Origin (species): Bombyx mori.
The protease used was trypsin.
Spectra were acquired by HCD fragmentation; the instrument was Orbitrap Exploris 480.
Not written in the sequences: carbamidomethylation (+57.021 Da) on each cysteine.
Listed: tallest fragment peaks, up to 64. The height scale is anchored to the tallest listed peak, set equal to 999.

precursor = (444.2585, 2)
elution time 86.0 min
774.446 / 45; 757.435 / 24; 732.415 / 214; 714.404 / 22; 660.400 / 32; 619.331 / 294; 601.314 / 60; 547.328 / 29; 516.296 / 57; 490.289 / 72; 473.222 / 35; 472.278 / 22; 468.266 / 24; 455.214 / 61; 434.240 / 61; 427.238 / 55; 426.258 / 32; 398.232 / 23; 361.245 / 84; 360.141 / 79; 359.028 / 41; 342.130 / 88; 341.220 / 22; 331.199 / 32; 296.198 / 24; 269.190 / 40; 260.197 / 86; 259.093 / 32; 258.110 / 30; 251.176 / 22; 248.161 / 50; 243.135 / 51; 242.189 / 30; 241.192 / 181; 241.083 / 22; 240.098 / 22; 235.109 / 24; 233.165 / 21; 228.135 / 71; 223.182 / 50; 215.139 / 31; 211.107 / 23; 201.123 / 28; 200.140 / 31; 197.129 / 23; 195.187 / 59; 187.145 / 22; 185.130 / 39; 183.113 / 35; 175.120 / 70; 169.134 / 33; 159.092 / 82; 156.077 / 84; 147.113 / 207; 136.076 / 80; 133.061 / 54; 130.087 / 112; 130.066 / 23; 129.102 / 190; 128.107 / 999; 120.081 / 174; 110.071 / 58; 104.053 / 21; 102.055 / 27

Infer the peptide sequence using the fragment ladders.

Charge 2+ and m/z 444.2585 put the neutral mass of the precursor at 886.502 Da.

y ladder from the C-terminus, baseline water + proton = 19.018:
y1 147.113: +128.095 = K
y2 260.197: +113.084 = L/I
y3 361.245: +101.048 = T
y4 490.289: +129.044 = E
y5 619.331: +129.042 = E
y6 732.415: +113.084 = L/I
How far from the last y ion to MH+? 155.09 = L/I with the terminal +42.01

b series (read from the N-terminus; start 1.007, a proton):
b 269.190: +268.183 = residues not identified by this step
b 398.232: +129.042 = E

The peptide [+42.0106]-LLEETIK is the match, with a theoretical mass of 886.501 Da. The ladders do not distinguish L from I.

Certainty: 0.85
Assigned peaks: a1 128.107; y5 619.331; y6 732.415; y1 147.113; y1-H2O 129.102; a2 241.192; y1-NH3 130.087; internal-EET-H2O 342.130; y2 260.197; y3 361.245; internal-EET 360.141; y4 490.289; y5-H2O 601.314; internal-LE 243.135; b2 269.190; internal-LEET 473.222; internal-EE 259.093; internal-TI 215.139; y2-H2O 242.189; immonium E 102.055; b3 398.232; internal-TI-H2O 197.129; y4-H2O 472.278; b2-H2O 251.176; internal-TI-CO 187.145; internal-EE-H2O 241.083; y6-H2O 714.404